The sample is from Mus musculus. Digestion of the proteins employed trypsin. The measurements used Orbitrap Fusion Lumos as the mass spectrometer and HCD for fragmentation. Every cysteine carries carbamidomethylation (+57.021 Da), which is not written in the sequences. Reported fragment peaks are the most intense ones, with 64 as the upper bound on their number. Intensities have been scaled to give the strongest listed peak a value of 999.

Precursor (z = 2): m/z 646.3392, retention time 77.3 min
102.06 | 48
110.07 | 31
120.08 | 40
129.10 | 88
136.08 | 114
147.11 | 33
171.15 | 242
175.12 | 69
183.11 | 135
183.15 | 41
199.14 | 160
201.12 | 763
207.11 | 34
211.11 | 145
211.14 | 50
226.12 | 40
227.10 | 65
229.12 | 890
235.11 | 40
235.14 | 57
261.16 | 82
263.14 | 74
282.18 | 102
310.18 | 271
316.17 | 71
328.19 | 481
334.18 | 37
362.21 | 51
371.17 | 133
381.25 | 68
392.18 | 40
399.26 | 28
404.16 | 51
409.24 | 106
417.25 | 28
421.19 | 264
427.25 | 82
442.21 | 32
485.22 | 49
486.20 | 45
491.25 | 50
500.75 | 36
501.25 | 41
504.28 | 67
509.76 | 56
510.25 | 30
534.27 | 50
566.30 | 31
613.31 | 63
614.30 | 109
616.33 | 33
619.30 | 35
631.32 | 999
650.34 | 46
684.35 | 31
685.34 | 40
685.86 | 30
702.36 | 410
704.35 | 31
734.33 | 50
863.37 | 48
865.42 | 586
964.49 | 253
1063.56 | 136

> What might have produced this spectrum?
EVVVYAPLCNK - 0.99

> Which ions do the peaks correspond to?
102.06	a1
129.10	y1-H2O
136.08	imm Y
147.11	y1
171.15	int VV-CO
183.15	int PL-CO
199.14	int VV
201.12	a2
207.11	int YA-CO
211.11	b2-H2O
211.14	int PL
229.12	b2
235.11	int YA
235.14	int VY-CO
261.16	y2
263.14	int VY
282.18	int APL
310.18	b3-H2O
316.17	y5++
328.19	b3
334.18	int VYA
362.21	int VVY
371.17	int PLC
399.26	a4
404.16	y3-NH3
409.24	b4-H2O
421.19	y3
427.25	b4
442.21	int APLC
485.22	int PLCN
534.27	y4
614.30	y5-NH3
631.32	y5
685.34	y6-NH3
702.36	y6
865.42	y7
964.49	y8
1063.56	y9

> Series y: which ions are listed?
y1, y2, y3, y4, y5, y6, y7, y8 and y9.